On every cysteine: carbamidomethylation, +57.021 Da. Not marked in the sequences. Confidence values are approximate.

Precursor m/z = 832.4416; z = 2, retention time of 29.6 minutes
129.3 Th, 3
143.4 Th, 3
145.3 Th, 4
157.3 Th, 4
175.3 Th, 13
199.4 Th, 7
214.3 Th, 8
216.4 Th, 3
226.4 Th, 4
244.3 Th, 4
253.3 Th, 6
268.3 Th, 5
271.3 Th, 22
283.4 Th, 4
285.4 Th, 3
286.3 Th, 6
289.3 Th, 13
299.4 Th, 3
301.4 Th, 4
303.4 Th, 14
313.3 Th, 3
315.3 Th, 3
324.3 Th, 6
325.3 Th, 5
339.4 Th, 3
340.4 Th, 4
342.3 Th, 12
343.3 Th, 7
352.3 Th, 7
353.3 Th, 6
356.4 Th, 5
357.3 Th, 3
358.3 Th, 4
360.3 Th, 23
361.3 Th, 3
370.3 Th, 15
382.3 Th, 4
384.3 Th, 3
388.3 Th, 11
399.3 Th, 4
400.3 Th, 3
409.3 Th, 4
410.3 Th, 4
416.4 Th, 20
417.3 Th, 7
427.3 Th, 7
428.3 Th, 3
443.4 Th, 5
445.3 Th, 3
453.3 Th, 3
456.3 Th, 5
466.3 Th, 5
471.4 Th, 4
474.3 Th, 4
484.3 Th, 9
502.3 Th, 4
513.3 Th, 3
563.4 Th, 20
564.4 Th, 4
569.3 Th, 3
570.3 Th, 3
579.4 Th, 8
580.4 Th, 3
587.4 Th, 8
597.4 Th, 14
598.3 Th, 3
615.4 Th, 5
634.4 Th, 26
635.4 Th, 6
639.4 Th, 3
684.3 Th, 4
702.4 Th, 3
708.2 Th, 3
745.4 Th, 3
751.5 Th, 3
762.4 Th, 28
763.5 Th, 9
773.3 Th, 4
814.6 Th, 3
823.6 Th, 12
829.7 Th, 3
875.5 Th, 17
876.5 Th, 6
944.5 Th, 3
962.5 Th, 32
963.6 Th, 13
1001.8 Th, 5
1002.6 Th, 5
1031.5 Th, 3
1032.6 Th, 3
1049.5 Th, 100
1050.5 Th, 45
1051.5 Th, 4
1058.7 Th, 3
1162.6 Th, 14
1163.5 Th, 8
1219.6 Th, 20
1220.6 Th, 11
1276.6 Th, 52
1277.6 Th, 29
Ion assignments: 175.3 (y1 +R), 303.4 (y2 +Q), 416.4 (y3 +L), 563.4 (y4 +F), 634.4 (y5 +A), 762.4 (y6 +Q), 875.5 (y7 +L), 962.5 (y8 +S), 1049.5 (y9 +S), 1162.6 (y10 +I), 1219.6 (y11 +G), 1276.6 (y12 +G), 289.3 (b4), 388.3 (b5 +V), 445.3 (b6 +G), 502.3 (b7 +G), 615.4 (b8 +I), 702.4 (b9 +S), 399.3 (y3-NH3), 745.4 (y6-NH3), 944.5 (y8-H2O), 1031.5 (y9-H2O), 1032.6 (y9-NH3), 271.3 (b4-H2O), 370.3 (b5-H2O), 427.3 (b6-H2O), 484.3 (b7-H2O), 597.4 (b8-H2O), 684.3 (b9-H2O), 360.3 (a5), 474.3 (a7), 587.4 (a8), 823.6 (p-H2O²⁺), 564.4 (y4 13C), 598.3 (b8-H2O 13C), 635.4 (y5 13C), 763.5 (y6 13C), 876.5 (y7 13C), 963.6 (y8 13C), 1050.5 (y9 13C), 1163.5 (y10 13C), 1220.6 (y11 13C), 1277.6 (y12 13C)
Interpretation: GSSGVGGISSLQAFLQR
Certainty: near certain, 99%
Formula: C71H118N22O24
Calculated monoisotopic mass: 1662.8689 Da
Error: -0.2 ppm
Bond coverage: 13 of 16
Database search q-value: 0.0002
Protein's organism: Drosophila melanogaster

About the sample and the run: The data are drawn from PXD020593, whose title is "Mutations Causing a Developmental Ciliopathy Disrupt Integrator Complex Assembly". The study covers Drosophila melanogaster and Homo sapiens. Digestion protease: trypsin. The experiment used Orbitrap Fusion as its mass spectrometer. Fragment m/z values are accurate only to about 0.5.